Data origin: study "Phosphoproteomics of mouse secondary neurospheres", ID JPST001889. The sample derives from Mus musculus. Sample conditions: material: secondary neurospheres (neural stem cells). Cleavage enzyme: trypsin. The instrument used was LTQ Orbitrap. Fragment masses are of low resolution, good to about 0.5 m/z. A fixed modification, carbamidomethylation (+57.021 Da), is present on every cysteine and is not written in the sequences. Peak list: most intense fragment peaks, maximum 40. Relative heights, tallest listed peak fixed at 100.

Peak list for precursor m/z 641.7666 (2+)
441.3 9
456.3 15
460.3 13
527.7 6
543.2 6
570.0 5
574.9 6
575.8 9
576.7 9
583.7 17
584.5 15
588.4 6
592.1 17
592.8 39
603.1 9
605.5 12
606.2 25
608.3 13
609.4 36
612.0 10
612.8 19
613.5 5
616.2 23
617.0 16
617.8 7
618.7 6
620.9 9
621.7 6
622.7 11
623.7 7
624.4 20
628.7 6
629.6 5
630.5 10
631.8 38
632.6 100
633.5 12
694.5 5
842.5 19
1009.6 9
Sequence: CLS[Phospho]PEGVNGNR
Certainty: fairly confident, 90%
Could also be: none
Modified residues: phosphorylation on S3; Taxon: Mus musculus; Observed mass: 1281.519 Da
Assigned peaks: 632.6 precursor-H2O^2 | 592.8 precursor-H3PO4^2 | 616.2 y6 | 842.5 y8 | 456.3 y9-H3PO4^2 | 460.3 y4 | 441.3 b3 | 1009.6 y9